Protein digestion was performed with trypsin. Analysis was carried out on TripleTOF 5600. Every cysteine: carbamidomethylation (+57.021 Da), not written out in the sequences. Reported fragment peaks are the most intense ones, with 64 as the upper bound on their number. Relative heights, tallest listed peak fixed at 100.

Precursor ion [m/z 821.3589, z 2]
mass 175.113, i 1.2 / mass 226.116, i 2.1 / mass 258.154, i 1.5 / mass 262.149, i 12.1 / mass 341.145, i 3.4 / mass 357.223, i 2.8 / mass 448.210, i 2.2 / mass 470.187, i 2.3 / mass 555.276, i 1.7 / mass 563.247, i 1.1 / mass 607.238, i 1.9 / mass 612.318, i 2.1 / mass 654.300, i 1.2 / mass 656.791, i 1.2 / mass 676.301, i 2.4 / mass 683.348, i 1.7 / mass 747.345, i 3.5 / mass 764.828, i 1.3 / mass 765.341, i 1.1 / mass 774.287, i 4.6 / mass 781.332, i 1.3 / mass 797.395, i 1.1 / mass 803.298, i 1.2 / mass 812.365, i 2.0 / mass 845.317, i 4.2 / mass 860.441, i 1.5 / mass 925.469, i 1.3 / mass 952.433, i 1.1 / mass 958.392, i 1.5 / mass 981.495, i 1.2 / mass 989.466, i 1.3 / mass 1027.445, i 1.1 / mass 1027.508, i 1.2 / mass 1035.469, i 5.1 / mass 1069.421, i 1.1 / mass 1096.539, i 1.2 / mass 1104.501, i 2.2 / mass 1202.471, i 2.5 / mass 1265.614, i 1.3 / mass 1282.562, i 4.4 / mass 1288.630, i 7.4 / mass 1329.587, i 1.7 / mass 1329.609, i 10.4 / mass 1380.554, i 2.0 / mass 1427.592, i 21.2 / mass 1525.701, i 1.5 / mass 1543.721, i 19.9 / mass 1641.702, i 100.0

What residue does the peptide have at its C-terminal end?
Arginine (R).

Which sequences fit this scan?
{"ITPQDEIAGM[Oxidation]DVT[Phospho]R": "probable"}

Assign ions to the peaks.
y(2)-H3PO4 at 258.154 | internal-PQD at 341.145 | y(3)-H3PO4 at 357.223 | internal-PQDE at 470.187 | b(5) at 555.276 | y(6)-H3PO4 at 676.301 | y(7)-H3PO4 at 747.345 | y(13)++ at 764.828 | y(6) at 774.287 | b(7) at 797.395 | p-H2O++ at 812.365 | y(7) at 845.317 | y(8)-H3PO4 at 860.441 | b(9) at 925.469 | y(8) at 958.392 | y(9)-H3PO4 at 989.466 | y(9)-H2O at 1069.421 | y(10)-H3PO4 at 1104.501 | y(10) at 1202.471 | y(12)-H3PO4 at 1329.609 | y(12) at 1427.592

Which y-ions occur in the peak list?
y6, y7, y8, y10, y12 and y13.

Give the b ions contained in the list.
b5, b7 and b9.

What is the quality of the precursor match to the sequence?
Taking 821.3631 as the calculated m/z, the error equals -5.1 ppm.